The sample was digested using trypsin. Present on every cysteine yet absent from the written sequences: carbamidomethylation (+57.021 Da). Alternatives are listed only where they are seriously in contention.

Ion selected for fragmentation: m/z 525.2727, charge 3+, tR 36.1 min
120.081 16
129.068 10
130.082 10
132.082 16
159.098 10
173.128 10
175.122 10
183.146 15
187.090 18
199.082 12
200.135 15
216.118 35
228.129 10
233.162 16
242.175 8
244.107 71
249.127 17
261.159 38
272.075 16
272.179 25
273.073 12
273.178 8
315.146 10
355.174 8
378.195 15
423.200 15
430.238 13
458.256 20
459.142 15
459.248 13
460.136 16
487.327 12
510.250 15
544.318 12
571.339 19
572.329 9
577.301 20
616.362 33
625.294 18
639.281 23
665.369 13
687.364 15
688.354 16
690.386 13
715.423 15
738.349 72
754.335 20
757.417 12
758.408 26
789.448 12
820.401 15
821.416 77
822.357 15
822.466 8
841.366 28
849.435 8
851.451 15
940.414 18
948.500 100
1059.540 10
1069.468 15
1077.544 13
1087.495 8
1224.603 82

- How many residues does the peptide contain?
  The peptide has 13 residues.

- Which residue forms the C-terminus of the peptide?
  Lysine, i.e. K.

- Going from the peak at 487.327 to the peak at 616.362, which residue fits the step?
  Between the peaks lies a gap of 129.035, matching glutamate (E), for which the residue mass is 129.043.

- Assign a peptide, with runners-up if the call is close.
  EDEIRESVEIINK
Assignment confidence: 99%

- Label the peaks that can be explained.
  261.159 y2, 616.362 y5, 841.366 b7-18, 754.335 b6-18, 625.294 b5-18, 1069.468 b9-18, 715.423 y6, 665.369 y11^2, 487.327 y4, 544.318 y9^2, 1087.495 b9